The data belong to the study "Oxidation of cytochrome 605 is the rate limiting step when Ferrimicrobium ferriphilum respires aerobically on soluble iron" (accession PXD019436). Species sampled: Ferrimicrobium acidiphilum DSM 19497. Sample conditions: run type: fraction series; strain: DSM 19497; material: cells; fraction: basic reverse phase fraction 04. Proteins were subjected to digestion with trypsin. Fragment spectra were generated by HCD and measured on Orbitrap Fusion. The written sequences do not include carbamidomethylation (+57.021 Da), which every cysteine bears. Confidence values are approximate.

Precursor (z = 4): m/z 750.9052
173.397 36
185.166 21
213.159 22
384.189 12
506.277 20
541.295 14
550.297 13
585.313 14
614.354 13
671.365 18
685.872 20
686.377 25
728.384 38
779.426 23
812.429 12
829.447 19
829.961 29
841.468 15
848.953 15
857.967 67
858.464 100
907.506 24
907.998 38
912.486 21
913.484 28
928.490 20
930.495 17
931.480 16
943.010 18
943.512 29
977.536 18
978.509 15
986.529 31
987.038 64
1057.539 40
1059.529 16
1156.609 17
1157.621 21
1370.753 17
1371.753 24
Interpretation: VISQSVSAGTVSAVGTSVTLVESLGPHYVR (almost certain, 99%)
Calculated mass: 2999.5928 Da; Precursor error: -0.4 ppm; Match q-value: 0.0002; Species: Ferrimicrobium acidiphilum
Ion assignments:
173.397 36 ?
185.166 21 a2
213.159 22 b2
384.189 12 ?
506.277 20 ?
541.295 14 ?
550.297 13 ?
585.313 14 ?
614.354 13 b6
671.365 18 y5
685.872 20 y12^2+
686.377 25 y12^2+ M+1
728.384 38 y6
779.426 23 ?
812.429 12 b9-NH3
829.447 19 b9
829.961 29 ?
841.468 15 y7
848.953 15 y16-H2O^2+
857.967 67 y16^2+
858.464 100 y26^3+
907.506 24 y17^2+
907.998 38 ?
912.486 21 b10-H2O
913.484 28 ?
928.490 20 y8
930.495 17 b10
931.480 16 ?
943.010 18 y18^2+
943.512 29 y18^2+ M+1
977.536 18 y19-H2O^2+
978.509 15 ?
986.529 31 y19^2+
987.038 64 y19^2+ M+1
1057.539 40 y9
1059.529 16 ?
1156.609 17 y10
1157.621 21 y10 M+1
1370.753 17 y12
1371.753 24 y12 M+1